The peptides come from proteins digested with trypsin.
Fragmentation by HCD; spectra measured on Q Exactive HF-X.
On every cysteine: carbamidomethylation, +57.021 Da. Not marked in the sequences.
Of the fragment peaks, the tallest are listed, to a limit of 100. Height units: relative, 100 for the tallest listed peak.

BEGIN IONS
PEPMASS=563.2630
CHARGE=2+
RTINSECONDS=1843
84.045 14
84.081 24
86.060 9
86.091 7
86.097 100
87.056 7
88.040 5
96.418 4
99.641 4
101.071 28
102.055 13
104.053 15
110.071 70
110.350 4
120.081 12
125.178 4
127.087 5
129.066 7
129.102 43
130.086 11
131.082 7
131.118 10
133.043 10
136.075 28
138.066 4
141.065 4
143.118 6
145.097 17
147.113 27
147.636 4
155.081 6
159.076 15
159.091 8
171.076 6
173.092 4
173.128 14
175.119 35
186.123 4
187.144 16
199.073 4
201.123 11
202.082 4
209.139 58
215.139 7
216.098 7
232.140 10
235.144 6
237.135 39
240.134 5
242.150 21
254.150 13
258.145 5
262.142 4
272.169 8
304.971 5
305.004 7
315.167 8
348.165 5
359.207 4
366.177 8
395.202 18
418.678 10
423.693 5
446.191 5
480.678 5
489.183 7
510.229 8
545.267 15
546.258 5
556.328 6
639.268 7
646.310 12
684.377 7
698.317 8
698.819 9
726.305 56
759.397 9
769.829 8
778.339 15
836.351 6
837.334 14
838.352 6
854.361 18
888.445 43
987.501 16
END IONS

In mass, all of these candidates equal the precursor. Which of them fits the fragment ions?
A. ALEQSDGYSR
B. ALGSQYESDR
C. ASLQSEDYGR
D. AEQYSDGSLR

Selected: C, ASLQSEDYGR. Series b and y, matched ions: 1 for A, 2 for B, 8 for C and 1 for D.

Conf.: 99%
Assignments:
- 84.045: imm. E-H2O
- 86.097: imm. L/I
- 88.040: imm. D
- 101.071: imm. Q
- 102.055: imm. E
- 131.082: a2
- 136.075: imm. Y
- 141.065: b2-H2O
- 159.076: b2
- 175.119: y1
- 232.140: y2
- 254.150: b3-H2O
- 395.202: y3
- 418.678: y7-H2O²⁺
- 510.229: y4
- 639.268: y5
- 726.305: y6
- 836.351: y7-H2O
- 837.334: y7-NH3
- 854.361: y7